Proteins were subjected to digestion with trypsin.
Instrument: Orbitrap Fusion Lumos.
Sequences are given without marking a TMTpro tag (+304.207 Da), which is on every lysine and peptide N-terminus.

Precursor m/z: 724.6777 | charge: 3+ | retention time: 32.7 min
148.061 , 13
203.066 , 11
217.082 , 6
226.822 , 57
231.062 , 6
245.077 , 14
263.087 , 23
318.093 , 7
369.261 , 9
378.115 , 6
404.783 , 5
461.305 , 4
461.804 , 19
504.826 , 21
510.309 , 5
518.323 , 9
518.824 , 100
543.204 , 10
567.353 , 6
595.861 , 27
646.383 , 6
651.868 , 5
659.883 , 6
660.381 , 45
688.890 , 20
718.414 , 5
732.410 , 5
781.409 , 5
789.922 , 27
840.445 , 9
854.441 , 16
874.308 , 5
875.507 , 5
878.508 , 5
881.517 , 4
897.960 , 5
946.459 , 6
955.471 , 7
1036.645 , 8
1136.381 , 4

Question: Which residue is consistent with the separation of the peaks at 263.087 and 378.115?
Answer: A residue mass of 115.027, that of aspartate (D), matches the observed gap of 115.028.

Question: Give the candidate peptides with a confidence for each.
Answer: KANNPGEGSDESDDE (confident)

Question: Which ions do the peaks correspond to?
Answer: 148.061: y1; 203.066: int(SD); 217.082: int(ES); 231.062: int(DD); 245.077: y2-H2O; 263.087: y2; 318.093: int(SDD); 369.261: b1^2; 378.115: y3; 404.783: b2^2; 461.804: b3^2; 510.309: b4-NH3^2; 518.824: b4^2; 543.204: int(PGEGSD); 567.353: b5^2; 595.861: b6^2; 651.868: b7-NH3^2; 660.381: b7^2; 688.890: b8^2; 732.410: b9^2; 781.409: b10-NH3^2; 789.922: b10^2; 854.441: b11^2; 897.960: b12^2; 946.459: b13-H2O^2; 955.471: b13^2; 1036.645: b4; 1136.381: y11

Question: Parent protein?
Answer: Ribosome-binding factor A (rbfA, Q6MMS5), residues 120 to 134.